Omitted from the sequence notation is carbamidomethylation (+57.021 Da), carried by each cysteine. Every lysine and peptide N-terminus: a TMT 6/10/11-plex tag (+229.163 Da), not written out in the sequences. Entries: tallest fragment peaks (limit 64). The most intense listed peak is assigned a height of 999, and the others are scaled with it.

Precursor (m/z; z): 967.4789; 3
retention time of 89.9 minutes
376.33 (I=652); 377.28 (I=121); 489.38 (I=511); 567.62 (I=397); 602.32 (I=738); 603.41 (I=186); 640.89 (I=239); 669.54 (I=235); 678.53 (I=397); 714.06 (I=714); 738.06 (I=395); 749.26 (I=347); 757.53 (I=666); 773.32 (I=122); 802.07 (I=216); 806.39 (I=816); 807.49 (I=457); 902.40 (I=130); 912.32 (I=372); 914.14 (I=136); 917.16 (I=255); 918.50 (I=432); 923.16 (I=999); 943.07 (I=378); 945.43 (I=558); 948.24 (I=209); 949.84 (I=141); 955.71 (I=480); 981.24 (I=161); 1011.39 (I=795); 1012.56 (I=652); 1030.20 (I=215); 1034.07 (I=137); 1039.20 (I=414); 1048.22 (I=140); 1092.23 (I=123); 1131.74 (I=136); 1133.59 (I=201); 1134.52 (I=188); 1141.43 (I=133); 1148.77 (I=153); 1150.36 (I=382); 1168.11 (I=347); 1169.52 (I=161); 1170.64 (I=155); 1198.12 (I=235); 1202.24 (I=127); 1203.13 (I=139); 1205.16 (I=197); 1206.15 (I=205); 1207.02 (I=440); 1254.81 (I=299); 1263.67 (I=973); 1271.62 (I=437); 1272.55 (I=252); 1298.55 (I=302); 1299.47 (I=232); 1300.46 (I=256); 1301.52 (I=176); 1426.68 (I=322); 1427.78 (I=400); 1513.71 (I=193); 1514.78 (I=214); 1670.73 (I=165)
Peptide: YVEQYVGTEGASSS[+79.9663]PTEGFLLK 75%; or YVEQYVGTEGASS[+79.9663]SPTEGFLLK 20%
Observed mass: 2899.415 Da
Annotation (best match): 806.39 -> y5, 1011.39 -> b6, 602.32 -> y3, 714.06 -> b11 2+, 757.53 -> b12 2+, 376.33 -> y1, 1012.56 -> b6 isotope, 945.43 -> y16 2+, 489.38 -> y2, 807.49 -> y5 isotope, 1207.02 -> b20 2+, 738.06 -> y11 2+, 1150.36 -> b19 2+, 912.32 -> b5, 749.26 -> b4, 1426.68 -> b11, 1298.55 -> b9, 1254.81 -> y21 2+, 1300.46 -> y9, 917.16 -> y15 2+, 1299.47 -> b9 isotope, 802.07 -> y13 2+, 1514.78 -> b12 isotope, 1133.59 -> y8, 1205.16 -> y20 2+, 1513.71 -> b12, 603.41 -> y3 isotope, 1301.52 -> y9 isotope, 1169.52 -> b8, 1048.22 -> b17 2+, 773.32 -> y12 2+, 377.28 -> y1 isotope

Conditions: This one is from Homo sapiens. The sample: strain: HEK293T; material: cells; extract: phosphopeptide enrichment (Fe-NTA); fraction: 6. Proteolytic enzyme: trypsin. Note that the data were acquired on Orbitrap Fusion Lumos with CID fragmentation. Fragment tolerance: 0.5 m/z.